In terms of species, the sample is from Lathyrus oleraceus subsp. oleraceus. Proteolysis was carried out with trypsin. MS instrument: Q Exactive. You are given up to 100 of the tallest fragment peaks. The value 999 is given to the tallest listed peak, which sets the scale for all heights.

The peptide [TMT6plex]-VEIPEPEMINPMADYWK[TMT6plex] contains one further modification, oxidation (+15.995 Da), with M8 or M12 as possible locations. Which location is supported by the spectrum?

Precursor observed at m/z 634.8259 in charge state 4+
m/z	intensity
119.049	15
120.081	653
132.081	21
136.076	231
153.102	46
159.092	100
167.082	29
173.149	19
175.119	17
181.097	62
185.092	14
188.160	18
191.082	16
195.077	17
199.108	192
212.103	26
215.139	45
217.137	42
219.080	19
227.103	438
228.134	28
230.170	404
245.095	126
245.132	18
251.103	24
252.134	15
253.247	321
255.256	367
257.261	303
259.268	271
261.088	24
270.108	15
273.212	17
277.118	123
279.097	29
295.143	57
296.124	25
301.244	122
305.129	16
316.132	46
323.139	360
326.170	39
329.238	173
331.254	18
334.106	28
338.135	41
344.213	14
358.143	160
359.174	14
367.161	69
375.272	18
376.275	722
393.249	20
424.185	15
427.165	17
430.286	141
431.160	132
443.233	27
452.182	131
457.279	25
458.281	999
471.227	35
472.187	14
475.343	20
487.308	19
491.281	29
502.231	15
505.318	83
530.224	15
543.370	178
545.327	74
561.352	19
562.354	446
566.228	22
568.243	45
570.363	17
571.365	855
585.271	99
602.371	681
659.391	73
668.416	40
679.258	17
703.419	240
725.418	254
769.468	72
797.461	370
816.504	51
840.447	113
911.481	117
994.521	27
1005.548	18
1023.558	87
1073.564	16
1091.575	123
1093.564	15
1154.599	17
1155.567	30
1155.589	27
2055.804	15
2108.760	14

The peptide is [TMT6plex]-VEIPEPEMINPM[Oxidation]ADYWK[TMT6plex], with the modification on M12. Supporting ion data: b8 at 1154.599 and y7 at 1155.567. Fit: M12, not M8.

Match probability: 0.98
Identified fragments: 458.281 [b2], 571.365 [b3], 376.275 [y1], 562.354 [y2], 227.103 [internal-PE], 230.170 [cleaved tag], 797.461 [b5], 725.418 [y3], 136.076 [imm Y], 199.108 [internal-PE-CO], 543.370 [a3], 329.238 [b1], 358.143 [internal-PEM], 430.286 [a2], 431.160 [internal-PM[Oxidation]AD], 245.095 [internal-PM[Oxidation]], 1091.575 [y7-CH4SO], 301.244 [a1], 911.481 [y5], 840.447 [y4], 159.092 [imm W], 585.271 [internal-PEMIN], 1023.558 [b7], 545.327 [y2-NH3], 769.468 [a5], 316.132 [internal-PM[Oxidation]A], 217.137 [internal-MI-CO], 668.416 [b4], 471.227 [internal-PEMI], 1155.567 [y7], 279.097 [internal-DY], 228.134 [internal-IN], 334.106 [internal-M[Oxidation]AD], 994.521 [y6-CH4SO], 212.103 [internal-NP], 251.103 [internal-DY-CO], 261.088 [internal-EM], 219.080 [internal-M[Oxidation]A], 1005.548 [b7-H2O], 245.132 [internal-MI], 1154.599 [b8], 359.174 [internal-MIN]